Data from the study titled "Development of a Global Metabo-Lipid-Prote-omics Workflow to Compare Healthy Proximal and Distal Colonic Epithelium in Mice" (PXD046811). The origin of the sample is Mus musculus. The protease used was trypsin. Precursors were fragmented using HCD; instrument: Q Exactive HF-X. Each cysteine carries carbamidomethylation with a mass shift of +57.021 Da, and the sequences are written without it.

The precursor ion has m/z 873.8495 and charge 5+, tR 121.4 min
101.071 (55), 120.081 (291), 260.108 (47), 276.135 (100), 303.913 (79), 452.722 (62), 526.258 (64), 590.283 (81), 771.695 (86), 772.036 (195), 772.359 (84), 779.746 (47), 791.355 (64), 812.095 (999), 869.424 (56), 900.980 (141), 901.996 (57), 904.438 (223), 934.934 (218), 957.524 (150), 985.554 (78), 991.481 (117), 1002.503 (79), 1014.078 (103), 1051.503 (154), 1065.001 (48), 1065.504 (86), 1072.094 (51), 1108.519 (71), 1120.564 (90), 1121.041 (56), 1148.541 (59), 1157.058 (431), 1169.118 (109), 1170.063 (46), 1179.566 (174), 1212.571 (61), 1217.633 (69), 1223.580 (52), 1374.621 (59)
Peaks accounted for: 101.071 Imm-Q, 869.424 y15^2, 900.980 b17^2, 957.524 b18^2, 991.481 y17^2, 1002.503 y9, 1014.078 b19^2, 1170.063 y20^2
Best hit: RLDISDLPAVSHPGLTQILVEEMLPHCEVLGADWAQNLK
Conf.: possible
Competing matches: nothing close
Measured neutral mass: 4364.211 Da
Probably mixed in: FRCPETLFQPSFIGMESAGIHETTYNSIMK/4 at m/z 873.67, with 791.355 b6, 904.438 b7, 1051.503 b8, 1179.566 b9, 1223.580 y10